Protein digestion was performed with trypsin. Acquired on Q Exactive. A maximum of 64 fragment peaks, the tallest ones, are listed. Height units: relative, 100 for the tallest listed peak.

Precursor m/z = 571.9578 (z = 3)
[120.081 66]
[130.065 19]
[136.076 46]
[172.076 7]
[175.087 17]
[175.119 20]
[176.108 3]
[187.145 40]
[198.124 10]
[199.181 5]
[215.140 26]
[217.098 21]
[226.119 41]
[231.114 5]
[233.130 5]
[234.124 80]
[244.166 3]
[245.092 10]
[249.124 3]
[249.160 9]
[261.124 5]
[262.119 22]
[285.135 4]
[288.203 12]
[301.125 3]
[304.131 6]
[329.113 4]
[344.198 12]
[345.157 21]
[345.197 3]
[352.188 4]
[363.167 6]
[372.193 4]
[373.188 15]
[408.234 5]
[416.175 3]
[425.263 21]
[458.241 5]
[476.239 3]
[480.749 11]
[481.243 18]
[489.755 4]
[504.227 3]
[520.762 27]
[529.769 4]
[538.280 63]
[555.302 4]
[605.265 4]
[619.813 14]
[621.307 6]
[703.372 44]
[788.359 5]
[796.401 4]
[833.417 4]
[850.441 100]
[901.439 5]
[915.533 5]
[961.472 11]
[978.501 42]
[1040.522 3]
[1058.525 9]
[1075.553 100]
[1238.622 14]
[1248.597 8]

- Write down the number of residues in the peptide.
  Its length is 13 residues.

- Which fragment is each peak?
  120.081: imm(F); 136.076: imm(Y); 175.119: y1; 187.145: internal TL-CO; 198.124: internal PQ-CO; 215.140: internal TL; 226.119: internal PQ; 231.114: internal FT-H2O; 233.130: internal YP-CO; 234.124: a2; 245.092: b2-NH3; 249.124: internal FT; 261.124: internal YP; 262.119: b2; 285.135: internal FH; 288.203: y2; 345.157: b3-H2O; 352.188: y5++; 363.167: b3; 373.188: internal PQF; 408.234: y3-NH3; 416.175: internal MFH; 425.263: y3; 458.241: b4-H2O; 481.243: y7-NH3++; 489.755: y7++; 504.227: internal PQFM; 529.769: y8-NH3++; 538.280: y8++; 555.302: y4-NH3; 619.813: y9++; 621.307: b5-H2O; 703.372: y5; 788.359: internal PQFMFH; 833.417: y6-NH3; 850.441: y6; 961.472: y7-NH3; 978.501: y7; 1058.525: y8-NH3; 1075.553: y8; 1238.622: y9

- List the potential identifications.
  1) NFTLYPQFMFHLR - 0.99

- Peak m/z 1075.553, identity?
  The m/z 1075.553 peak is y8, meaning the last 8 residues (PQFMFHLR), charge 1+.

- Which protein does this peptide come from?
  Protein transport protein SEC23 (FUG_LOCUS511966, A0A4U9F280, Gibberella zeae), residues 576 to 588 (other genes whose proteins hold it: 1).

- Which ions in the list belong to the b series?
  b2 and b3.

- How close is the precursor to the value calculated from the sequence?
  The error is +1.1 ppm, given a calculated m/z of 571.9572.